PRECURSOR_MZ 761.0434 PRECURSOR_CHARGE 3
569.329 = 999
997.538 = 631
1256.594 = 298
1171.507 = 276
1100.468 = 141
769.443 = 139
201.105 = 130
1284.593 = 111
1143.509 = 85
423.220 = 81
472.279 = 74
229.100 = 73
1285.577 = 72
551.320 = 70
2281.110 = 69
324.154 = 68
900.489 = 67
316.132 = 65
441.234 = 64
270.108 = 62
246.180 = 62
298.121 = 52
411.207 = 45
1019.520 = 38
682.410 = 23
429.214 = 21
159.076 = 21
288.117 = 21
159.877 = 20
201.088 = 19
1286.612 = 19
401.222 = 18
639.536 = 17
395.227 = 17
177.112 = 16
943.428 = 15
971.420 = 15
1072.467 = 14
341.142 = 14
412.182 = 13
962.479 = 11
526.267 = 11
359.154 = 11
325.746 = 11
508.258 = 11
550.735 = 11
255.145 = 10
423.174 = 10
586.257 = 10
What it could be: {"GTEAAGAMFLEAIPMSIPPEVK, carrying a sodium ion in place of a proton (+21.982 Da) at an undetermined site": "90%"}
Source protein: Alpha-1-antitrypsin (SERPINA1, P01009)
Species: Homo sapiens
Assignments:
569.329 = 999 y5
997.538 = 631 y9
1256.594 = 298 a13
1171.507 = 276 b12
1100.468 = 141 b11
769.443 = 139 y7
201.105 = 130 PM-CO internal
1284.593 = 111 b13
1143.509 = 85 a12
423.220 = 81 PPEV internal
472.279 = 74 y4
229.100 = 73 PM internal
1285.577 = 72 ?
551.320 = 70 y5-H2O
2281.110 = 69 p
324.154 = 68 PPE internal
900.489 = 67 y8
316.132 = 65 PMS internal
441.234 = 64 ?
270.108 = 62 b3-H2O
246.180 = 62 y2
298.121 = 52 PMS-H2O internal
411.207 = 45 ?
1019.520 = 38 ?
682.410 = 23 y6
429.214 = 21 IPMS internal
159.076 = 21 b2
288.117 = 21 b3
159.877 = 20 ?
201.088 = 19 EA internal
1286.612 = 19 ?
401.222 = 18 ?
639.536 = 17 ?
395.227 = 17 SIPP internal
177.112 = 16 ?
943.428 = 15 ?
971.420 = 15 ?
1072.467 = 14 a11
341.142 = 14 b4-H2O
412.182 = 13 b5-H2O
962.479 = 11 ?
526.267 = 11 PMSIP internal
359.154 = 11 b4
325.746 = 11 ?
508.258 = 11 ?
550.735 = 11 ?
255.145 = 10 ?
423.174 = 10 ?
586.257 = 10 ?

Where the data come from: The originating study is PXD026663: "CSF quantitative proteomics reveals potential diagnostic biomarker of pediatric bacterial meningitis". The sample was obtained from Homo sapiens. Experimental condition: material: cerebrospinal fluid. Proteins were cut into peptides with trypsin. Acquisition instrument: Q Exactive. Peaks come from MaxQuant's processed lists, in which most multiply charged fragments are given as 1+.